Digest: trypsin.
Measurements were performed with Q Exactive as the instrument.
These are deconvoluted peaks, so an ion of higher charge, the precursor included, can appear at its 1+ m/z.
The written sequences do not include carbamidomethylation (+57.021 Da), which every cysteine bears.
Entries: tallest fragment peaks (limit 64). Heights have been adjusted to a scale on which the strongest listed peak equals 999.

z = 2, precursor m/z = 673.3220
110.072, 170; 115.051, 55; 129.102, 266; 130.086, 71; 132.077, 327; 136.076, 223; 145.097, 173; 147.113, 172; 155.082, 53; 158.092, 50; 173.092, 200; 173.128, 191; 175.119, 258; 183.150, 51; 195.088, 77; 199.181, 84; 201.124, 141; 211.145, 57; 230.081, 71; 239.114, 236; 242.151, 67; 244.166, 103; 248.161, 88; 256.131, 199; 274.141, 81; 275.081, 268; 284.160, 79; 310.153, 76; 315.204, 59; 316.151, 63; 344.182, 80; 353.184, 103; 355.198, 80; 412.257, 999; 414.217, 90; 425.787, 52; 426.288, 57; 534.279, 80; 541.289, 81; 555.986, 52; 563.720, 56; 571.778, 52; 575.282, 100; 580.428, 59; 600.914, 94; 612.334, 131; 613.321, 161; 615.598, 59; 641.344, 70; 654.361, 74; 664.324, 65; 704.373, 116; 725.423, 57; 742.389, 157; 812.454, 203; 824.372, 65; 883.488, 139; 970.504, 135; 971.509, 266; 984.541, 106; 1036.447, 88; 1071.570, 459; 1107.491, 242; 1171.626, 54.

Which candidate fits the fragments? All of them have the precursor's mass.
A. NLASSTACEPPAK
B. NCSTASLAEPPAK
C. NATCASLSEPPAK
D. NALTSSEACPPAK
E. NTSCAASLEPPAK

B, that is, NCSTASLAEPPAK. Matched b and y ion counts: 4 for A, 10 for B, 4 for C, 3 for D and 6 for E.

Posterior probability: 99%
Fragment annotation:
129.10 → y1-H2O
130.09 → y1-NH3
147.11 → y1
201.12 → y2-NH3
275.08 → b2
315.20 → y3
412.26 → y4
612.33 → y6
664.32 → p-H2O(2+)
725.42 → y7
812.45 → y8
883.49 → y9
984.54 → y10
1071.57 → y11